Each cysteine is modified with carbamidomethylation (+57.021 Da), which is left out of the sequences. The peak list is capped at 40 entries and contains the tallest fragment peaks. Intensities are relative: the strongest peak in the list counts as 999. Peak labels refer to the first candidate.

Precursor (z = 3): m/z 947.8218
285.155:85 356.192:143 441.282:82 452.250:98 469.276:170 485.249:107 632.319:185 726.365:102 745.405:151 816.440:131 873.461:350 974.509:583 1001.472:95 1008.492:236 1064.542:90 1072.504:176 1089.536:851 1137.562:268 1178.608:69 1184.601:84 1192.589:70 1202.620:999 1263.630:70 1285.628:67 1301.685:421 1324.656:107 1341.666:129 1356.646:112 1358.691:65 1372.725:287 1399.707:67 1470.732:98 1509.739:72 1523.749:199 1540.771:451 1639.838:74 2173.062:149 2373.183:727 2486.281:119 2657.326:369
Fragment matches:
| m/z | ion |
|---|---|
| 285.155 | internal IGN |
| 356.192 | b4 |
| 441.282 | a5 |
| 452.250 | b5-NH3 |
| 469.276 | b5 |
| 485.249 | y3 |
| 632.319 | y4 |
| 726.365 | b14-H2O(2+) |
| 745.405 | y5 |
| 816.440 | y6 |
| 873.461 | y7 |
| 974.509 | y8 |
| 1072.504 | y9-NH3 |
| 1089.536 | y9 |
| 1137.562 | y20(2+) |
| 1184.601 | y10-H2O |
| 1202.620 | y10 |
| 1301.685 | y11 |
| 1324.656 | b13-NH3 |
| 1341.666 | b13 |
| 1372.725 | y12 |
| 1523.749 | b15-NH3 |
| 1540.771 | b15 |
| 1639.838 | b16 |
| 2173.062 | y19 |
| 2373.183 | y21 |
| 2486.281 | y22 |
| 2657.326 | y24 |
Candidates, best first:
- AIGNIVTGRDDQTQAVIDTGALFYFR (confidence 99%)
Modifications: none
Elemental formula: C126H197N35O40
Precursor error: -0.8 ppm
Bond coverage: 16 of 25
Protein: Importin subunit alpha (NEMVEDRAFT_v1g195115, A7T055)
Location: 306-331
Neutral mass: 2840.444 Da
Order not fixed by the main ion series: A1-I2, G3-N4, G8-T13, Y24-R26

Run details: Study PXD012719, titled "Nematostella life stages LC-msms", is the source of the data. Species sampled: Nematostella vectensis. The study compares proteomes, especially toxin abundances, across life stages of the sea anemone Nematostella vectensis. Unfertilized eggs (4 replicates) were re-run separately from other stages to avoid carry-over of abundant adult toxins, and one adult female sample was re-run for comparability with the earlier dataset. The protein sample was treated with trypsin for digestion. Source instrument: Q Exactive. Multiply charged fragments may be listed at their singly charged m/z, since the data were charge-deconvoluted.